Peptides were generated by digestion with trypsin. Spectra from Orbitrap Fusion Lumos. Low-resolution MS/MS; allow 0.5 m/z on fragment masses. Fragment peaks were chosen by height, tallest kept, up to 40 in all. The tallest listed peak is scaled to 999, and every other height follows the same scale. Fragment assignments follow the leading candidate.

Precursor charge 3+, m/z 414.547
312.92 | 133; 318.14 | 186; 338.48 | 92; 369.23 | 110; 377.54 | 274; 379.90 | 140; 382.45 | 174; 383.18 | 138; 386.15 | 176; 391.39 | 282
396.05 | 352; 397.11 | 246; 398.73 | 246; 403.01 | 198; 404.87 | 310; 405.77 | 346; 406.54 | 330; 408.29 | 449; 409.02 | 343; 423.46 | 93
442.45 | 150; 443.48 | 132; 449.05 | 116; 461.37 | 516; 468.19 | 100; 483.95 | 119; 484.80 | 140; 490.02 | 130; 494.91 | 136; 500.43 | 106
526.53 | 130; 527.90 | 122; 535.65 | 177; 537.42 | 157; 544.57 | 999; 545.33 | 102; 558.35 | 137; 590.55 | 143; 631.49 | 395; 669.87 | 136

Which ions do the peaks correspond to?
- 461.37: y4
- 590.55: y5 +E
- 494.91: y8^2 +HNF
- 544.57: y9^2 +V
- 449.05: b8^2
- 391.39: b4 or b7^2
- 409.02: precursor-18^3

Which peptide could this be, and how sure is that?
{"GPVHNFEDAKK": 0.99}

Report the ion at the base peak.
m/z 544.57 is labelled y9^2, which refers to the last 9 residues (VHNFEDAKK), charge 2+.

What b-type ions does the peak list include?
b8.

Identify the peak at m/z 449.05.
For m/z 449.05, the assignment is b8^2: the first 8 residues (GPVHNFED), charge 2+.